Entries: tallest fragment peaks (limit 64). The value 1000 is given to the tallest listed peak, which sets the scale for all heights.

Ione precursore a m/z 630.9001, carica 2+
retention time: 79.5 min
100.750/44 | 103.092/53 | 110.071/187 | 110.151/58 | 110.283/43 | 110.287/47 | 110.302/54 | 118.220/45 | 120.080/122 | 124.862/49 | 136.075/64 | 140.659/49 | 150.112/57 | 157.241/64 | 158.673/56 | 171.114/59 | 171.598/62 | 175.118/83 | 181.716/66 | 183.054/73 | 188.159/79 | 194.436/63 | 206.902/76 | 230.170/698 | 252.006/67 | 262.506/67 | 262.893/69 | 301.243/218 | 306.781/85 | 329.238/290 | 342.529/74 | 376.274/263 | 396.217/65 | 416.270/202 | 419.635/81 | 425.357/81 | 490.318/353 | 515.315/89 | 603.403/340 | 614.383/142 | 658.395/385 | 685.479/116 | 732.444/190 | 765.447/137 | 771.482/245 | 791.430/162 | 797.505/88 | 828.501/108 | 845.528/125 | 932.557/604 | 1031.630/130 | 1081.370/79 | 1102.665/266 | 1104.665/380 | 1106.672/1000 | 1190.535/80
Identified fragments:
376.274 → y1 +K(tmt)
490.318 → y3 +GG
603.403 → y4 +L
732.444 → y5 +E
845.528 → y6 +L
932.557 → y7 +S
329.238 → b1 +(tmt)-V
416.270 → b2 +S
658.395 → b4 +LE
771.482 → b5 +L
828.501 → b6 +G
301.243 → a1
230.170 → whole tag
Proposed sequence: (tmt)-VSLELGGK(tmt) 99%
Chemical formula: C51[13C]8H103N11[15N]2O16; Calculated mass: 1259.7855 Da; Error: +0.1 ppm; Backbone bonds with an ion: 7 of 7; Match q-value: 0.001; Order taken from the database: none

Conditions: The sample derives from Felis catus. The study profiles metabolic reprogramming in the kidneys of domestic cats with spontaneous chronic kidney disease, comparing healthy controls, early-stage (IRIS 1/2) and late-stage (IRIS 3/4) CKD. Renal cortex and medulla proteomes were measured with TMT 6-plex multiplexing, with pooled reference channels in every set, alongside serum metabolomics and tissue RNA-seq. Sample details: material: kidney medulla. Proteins were digested with trypsin. Acquisition was done on Orbitrap Fusion Lumos.